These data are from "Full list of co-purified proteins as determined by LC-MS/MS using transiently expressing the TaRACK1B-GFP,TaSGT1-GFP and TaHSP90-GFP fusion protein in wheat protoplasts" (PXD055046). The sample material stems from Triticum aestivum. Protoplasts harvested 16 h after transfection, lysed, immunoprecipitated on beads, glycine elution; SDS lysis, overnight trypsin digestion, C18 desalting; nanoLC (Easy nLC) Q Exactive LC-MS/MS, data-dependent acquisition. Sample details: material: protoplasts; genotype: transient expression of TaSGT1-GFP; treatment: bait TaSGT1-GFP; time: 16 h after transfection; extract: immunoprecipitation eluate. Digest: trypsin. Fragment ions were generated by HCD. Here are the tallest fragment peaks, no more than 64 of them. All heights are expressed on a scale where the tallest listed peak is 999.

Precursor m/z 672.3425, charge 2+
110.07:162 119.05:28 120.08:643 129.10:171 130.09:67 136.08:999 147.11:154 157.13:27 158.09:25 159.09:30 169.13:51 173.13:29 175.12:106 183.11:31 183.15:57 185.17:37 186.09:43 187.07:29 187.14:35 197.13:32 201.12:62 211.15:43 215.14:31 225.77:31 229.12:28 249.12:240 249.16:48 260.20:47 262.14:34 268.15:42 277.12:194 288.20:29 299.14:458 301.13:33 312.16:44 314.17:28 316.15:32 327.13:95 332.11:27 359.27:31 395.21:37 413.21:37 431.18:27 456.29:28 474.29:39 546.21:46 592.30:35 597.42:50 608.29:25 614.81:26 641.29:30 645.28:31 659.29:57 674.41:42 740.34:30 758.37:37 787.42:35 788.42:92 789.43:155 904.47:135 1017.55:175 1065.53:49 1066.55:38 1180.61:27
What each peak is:
y1+: 147.11
y2+: 260.20
y3+: 359.27
y4+: 474.29
y6+: 674.41
y7+: 789.43
y8+: 904.47
y9+: 1017.55
y10+: 1180.61
b2+: 327.13
y1-H2O+: 129.10
y1-NH3+: 130.09
a2+: 299.14
internal TV-CO: 173.13
internal TV-H2O: 183.11
internal TV: 201.12
internal LD: 229.12
internal VDV: 314.17
internal DTV: 316.15
internal DDT: 332.11
internal DDTV: 431.18
imm(Y): 136.08
Proposed peptide: YYLDDTVDVIK (99%)
Modifications: none
Precursor error: +3.6 ppm
Backbone bonds with an ion: 9 of 10
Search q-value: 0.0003
Precursor neutral mass: 1342.670 Da
Order not shown by the fragments: T6-V7